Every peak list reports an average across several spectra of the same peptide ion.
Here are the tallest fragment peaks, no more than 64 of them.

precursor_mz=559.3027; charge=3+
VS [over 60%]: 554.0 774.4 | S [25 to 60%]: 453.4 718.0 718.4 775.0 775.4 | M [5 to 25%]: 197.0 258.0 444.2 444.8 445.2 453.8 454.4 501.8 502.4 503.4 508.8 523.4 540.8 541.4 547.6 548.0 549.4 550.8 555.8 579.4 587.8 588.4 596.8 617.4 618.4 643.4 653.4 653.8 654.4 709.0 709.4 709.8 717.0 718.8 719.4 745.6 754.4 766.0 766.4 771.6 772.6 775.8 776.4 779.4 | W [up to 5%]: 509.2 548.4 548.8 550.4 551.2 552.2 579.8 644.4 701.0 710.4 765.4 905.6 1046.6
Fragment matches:
y13²⁺: 774.4
y7²⁺: 453.4
y12²⁺: 718.0
y4: 502.4
y11²⁺: 653.4
y12-H2O²⁺: 709.0
y5: 617.4
b7: 771.6
y10²⁺: 596.8
b7 13C: 772.6
y4 13C: 503.4
y5 13C: 618.4
y6: 745.6
b12²⁺: 701.0
y7: 905.6
Putative IDs:
1) KLELSAEC[Carbamidomethyl]KDLIEK - 99%
Modifications: carbamidomethylation on C8; Molecular formula: C72H126N18O25S; Calculated mass: 1674.8862 Da; Bond coverage: 9 of 13

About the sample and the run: Sample species: Danio rerio. The method of fragmentation was CID. Fragment masses are of low resolution, good to about 0.5 m/z.